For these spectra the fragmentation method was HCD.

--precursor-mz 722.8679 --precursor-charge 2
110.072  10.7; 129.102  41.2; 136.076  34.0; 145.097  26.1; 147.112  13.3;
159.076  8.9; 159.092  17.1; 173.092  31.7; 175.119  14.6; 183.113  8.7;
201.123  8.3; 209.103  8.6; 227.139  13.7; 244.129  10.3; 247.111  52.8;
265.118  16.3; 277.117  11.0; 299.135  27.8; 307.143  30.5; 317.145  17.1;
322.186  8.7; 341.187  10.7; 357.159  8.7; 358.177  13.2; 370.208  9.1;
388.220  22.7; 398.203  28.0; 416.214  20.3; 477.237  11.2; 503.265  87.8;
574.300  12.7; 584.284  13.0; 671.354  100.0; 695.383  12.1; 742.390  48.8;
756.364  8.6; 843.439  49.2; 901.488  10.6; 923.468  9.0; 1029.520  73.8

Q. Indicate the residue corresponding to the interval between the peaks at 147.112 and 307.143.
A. Gap of 160.031 observed, consistent with residue mass 160.031 for cysteine (C) with carbamidomethylation.

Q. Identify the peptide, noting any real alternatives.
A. TASGVWTAPAPVC(+57.02)K
Estimated probability: 0.99

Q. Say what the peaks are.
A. 129.102 y(1)-H2O; 145.097 a(2); 147.112 y(1); 159.076 internal AS; 159.092 immonium W; 173.092 b(2); 244.129 internal SGV; 299.135 b(4)-H2O; 307.143 y(2); 317.145 b(4); 357.159 internal PVC(+57.02); 388.220 a(5); 398.203 b(5)-H2O; 416.214 b(5); 503.265 y(4); 574.300 y(5); 584.284 b(6)-H2O; 671.354 y(6); 742.390 y(7); 756.364 b(8)-H2O; 843.439 y(8); 1029.520 y(9)

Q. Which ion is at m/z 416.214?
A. Peak at m/z 416.214, assigned b(5): the first 5 residues (TASGV), charge 1+.

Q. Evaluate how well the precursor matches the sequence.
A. With a calculated m/z of 722.8663, the error comes to +2.2 ppm.